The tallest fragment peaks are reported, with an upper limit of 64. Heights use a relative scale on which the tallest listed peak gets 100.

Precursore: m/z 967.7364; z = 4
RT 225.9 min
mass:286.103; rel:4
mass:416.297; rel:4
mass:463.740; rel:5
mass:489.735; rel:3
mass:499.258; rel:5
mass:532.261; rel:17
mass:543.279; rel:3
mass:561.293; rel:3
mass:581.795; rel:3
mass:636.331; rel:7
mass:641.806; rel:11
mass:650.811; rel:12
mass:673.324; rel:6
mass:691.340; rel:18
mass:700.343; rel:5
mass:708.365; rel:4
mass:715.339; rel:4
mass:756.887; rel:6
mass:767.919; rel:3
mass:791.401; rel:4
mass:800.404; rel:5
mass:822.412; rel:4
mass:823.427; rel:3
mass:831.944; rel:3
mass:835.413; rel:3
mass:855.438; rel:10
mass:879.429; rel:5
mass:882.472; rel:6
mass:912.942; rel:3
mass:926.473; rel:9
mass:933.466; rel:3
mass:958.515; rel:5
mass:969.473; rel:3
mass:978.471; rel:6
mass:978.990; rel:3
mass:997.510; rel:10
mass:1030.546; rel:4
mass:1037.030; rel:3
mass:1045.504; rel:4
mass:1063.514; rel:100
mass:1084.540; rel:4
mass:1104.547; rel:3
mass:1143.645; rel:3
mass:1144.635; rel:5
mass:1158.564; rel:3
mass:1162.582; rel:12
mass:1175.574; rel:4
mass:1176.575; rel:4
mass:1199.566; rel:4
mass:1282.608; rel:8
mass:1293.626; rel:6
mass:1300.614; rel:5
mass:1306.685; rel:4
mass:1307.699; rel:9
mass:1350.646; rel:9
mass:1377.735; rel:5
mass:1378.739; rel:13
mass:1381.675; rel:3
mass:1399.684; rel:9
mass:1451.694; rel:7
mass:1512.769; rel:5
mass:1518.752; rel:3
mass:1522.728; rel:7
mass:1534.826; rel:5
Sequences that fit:
- HLSLAEGFAASDTVLSSSSLVSSVATGMVPSGWSATTTR, probability 99%
Mods: none
Error: +4.4 ppm
Explained intensity: 72%
Backbone bonds with an ion: 21 of 38
Residues the ladder does not order: L2-G7, S17-V21, S22-V24, P30-S31, S34-R39
Peak labels: 1063.514 is y10, 691.340 is b14-H2O++, 532.261 is y10++, 1162.582 is y11, 650.811 is b13++, 641.806 is b13-H2O++, 997.510 is b10, 855.438 is b8, 1350.646 is y13, 926.473 is b9, 1399.684 is b14, 1282.608 is b13-H2O, 636.331 is y6, 1522.728 is y15, 1451.694 is y14, 1293.626 is y12, 756.887 is b15++, 1300.614 is b13, 700.343 is b14++, 879.429 is y8, 800.404 is b16++, 499.258 is b10++, 463.740 is b9++, 1512.769 is b15, 1199.566 is b12, 791.401 is b16-H2O++, 1084.540 is b11, 1045.504 is y10-H2O, 708.365 is b7, 822.412 is y7, 1381.675 is b14-H2O, 933.466 is y38++++, 581.795 is y11++, 1037.030 is b21++

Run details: Digestion: trypsin. The measurements used Q Exactive as the mass spectrometer and HCD for fragmentation.